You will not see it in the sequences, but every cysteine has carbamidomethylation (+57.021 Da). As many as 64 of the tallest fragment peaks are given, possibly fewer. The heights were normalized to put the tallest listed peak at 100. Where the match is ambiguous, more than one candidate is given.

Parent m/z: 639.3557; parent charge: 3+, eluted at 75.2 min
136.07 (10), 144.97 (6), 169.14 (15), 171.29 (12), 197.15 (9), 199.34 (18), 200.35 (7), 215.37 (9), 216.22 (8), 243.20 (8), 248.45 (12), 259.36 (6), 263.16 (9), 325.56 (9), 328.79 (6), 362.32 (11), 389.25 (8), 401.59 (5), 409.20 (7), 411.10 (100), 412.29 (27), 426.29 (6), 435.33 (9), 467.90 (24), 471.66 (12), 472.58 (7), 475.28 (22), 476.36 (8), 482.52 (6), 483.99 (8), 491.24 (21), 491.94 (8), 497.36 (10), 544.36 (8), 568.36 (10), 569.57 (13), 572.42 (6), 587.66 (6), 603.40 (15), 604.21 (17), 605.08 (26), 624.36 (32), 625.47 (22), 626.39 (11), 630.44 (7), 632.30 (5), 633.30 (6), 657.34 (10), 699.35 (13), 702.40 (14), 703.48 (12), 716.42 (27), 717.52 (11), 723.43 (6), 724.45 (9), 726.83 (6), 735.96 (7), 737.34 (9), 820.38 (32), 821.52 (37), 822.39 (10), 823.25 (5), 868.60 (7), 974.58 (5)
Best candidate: SGALSK[Carbamyl]EILEELQLNTK, probability 0.90
Chemical formula: C82H142N22O30 | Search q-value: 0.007 | Residues whose order the peaks leave open: S1-G2, A3-I8, E10-L12, T16-K17
Annotated peaks: b2 (144.97), y2 (248.45), y3 (362.32), y4 (475.28), y4 M+1 (476.36), y9²⁺ (544.36), y5 (603.40), b12²⁺ (657.34), b7-NH3 or y6-NH3 (699.35), y6 or b7 (716.42), y8 (974.58)

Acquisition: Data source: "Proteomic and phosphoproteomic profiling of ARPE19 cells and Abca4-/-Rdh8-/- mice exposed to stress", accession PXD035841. Species listed for the study: Homo sapiens and Mus musculus. The sample: genotype: Abca4-/-Rdh8-/- double knockout; material: retina. The digesting enzyme was trypsin. Spectra were acquired by HCD fragmentation; the instrument was Orbitrap Fusion Lumos. The fragment scans are low resolution (about ±0.5 m/z).